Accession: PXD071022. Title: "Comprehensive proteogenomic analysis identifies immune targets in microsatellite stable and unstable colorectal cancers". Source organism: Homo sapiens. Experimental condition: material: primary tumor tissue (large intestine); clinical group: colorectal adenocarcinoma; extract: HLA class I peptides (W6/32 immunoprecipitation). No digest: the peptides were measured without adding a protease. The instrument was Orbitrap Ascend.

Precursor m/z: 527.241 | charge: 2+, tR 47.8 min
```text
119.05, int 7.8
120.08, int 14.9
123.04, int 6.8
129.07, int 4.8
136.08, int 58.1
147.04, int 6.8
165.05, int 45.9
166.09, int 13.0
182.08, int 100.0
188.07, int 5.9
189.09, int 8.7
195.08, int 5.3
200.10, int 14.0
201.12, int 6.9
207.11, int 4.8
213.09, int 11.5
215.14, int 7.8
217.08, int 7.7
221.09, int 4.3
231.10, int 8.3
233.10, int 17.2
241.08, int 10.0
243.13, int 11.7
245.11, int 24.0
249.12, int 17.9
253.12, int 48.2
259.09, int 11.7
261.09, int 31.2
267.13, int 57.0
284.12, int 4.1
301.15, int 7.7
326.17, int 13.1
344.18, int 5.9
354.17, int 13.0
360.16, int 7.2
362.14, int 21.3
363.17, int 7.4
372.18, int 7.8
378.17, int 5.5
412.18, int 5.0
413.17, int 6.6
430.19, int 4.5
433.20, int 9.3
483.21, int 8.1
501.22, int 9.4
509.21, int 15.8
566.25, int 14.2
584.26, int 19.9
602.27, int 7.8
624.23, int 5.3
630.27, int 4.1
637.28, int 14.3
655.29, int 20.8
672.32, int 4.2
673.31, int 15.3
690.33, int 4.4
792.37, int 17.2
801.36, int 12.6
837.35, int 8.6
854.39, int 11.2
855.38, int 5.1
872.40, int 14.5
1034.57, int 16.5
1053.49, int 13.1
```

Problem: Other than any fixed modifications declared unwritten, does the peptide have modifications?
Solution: No, there is none to report.

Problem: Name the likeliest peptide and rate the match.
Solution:
#1 EEIETAQAY (firm, 99%)

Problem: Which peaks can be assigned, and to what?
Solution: y1 at 182.08; y2 at 253.12; b2 at 259.09; b3 at 372.18; b4 at 501.22; b5 at 602.27; b6 at 673.31; b7 at 801.36; b8 at 872.40; y3-H2O at 363.17; b2-H2O at 241.08; b3-H2O at 354.17; b4-H2O at 483.21; b5-H2O at 584.26; b6-H2O at 655.29; b8-H2O at 854.39; b8-NH3 at 855.38; a2 at 231.10; a3 at 344.18; int. AQ at 200.10; int. EI-CO at 215.14; int. EI at 243.13; int. TAQ at 301.15; int. ETAQ at 430.19; imm. Y at 136.08

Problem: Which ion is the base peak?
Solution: m/z 182.08 is identified as y1, representing the last residue (Y), charge 1+.

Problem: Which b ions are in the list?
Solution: b2, b3, b4, b5, b6, b7 and b8.